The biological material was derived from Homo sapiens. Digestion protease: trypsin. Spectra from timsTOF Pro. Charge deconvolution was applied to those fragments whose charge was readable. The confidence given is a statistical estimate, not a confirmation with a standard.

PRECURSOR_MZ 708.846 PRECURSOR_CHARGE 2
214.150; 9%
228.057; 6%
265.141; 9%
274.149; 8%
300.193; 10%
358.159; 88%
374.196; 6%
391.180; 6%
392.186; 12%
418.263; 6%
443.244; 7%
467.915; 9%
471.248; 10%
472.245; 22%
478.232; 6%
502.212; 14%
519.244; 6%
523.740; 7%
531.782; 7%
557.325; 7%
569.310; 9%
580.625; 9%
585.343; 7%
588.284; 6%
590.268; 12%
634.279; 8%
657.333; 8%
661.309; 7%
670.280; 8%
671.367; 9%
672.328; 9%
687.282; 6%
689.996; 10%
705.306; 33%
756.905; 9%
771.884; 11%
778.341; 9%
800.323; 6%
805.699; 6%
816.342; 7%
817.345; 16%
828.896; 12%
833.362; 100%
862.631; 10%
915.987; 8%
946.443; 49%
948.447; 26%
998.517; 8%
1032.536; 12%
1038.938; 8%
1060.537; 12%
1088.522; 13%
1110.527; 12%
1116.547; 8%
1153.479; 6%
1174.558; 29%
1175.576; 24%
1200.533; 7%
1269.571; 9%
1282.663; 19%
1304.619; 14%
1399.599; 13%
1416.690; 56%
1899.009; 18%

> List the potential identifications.
* LEDLLQDAQDEK [firm]

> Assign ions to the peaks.
358.159: b3; 391.180: y3; 471.248: b4; 502.212: y4-17; 519.244: y4; 590.268: y5; 687.282: y6-18; 705.306: y6; 816.342: y7-17; 833.362: y7; 946.443: y8; 1174.558: y10; 1416.690: precursor

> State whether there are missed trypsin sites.
It has none.

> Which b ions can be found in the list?
b3 and b4.

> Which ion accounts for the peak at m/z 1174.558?
Ion y10 is the peak at m/z 1174.558: the last 10 residues (DLLQDAQDEK), charge 1+.

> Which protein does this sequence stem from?
Plectin (PLEC, Q15149), residues 897 to 908.